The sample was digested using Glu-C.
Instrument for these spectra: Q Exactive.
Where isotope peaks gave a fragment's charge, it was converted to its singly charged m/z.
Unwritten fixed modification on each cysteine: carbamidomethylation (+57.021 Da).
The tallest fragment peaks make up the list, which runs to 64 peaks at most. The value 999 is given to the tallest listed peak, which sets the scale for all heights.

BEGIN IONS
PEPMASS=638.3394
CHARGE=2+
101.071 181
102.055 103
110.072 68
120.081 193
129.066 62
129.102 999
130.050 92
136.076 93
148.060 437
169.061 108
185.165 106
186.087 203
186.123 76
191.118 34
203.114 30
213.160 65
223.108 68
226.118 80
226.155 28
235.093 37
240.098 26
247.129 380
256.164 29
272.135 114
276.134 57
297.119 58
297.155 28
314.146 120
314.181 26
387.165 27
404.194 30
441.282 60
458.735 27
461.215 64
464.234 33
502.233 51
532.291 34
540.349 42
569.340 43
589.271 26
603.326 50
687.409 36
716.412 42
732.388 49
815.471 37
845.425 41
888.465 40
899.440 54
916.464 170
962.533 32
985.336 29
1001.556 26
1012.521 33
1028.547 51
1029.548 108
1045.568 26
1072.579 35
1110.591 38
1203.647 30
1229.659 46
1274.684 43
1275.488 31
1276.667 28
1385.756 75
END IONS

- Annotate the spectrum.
  - y1, 148.060
- y2, 247.129
- b2, 186.087
- imm F, 120.081
- imm Q, 101.071
- b9, 916.464
- b3, 314.146
- b10, 1029.548
- b2-NH3, 169.061
- IV-CO internal, 185.165
- imm E, 102.055
- y1-H2O, 130.050
- GK internal, 186.123
- IV internal, 213.160
- b4, 461.215
- b3-NH3, 297.119
- QF internal, 276.134
- b9-NH3, 899.440
- b8, 845.425
- a9, 888.465
- y7, 687.409
- y10-H2O, 1072.579
- b10-NH3, 1012.521
- y9, 962.533
- QQF internal, 404.194
- AAI internal, 256.164
- b9^2, 458.735
- b5, 589.271
- a10, 1001.556
- QGK internal, 314.181

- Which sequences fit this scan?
  GQQFQGKAAIVE
Certainty: confident, 99%
Not ruled out: none

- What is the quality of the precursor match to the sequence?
  The m/z should be 638.3382 in theory, so the error is +1.8 ppm.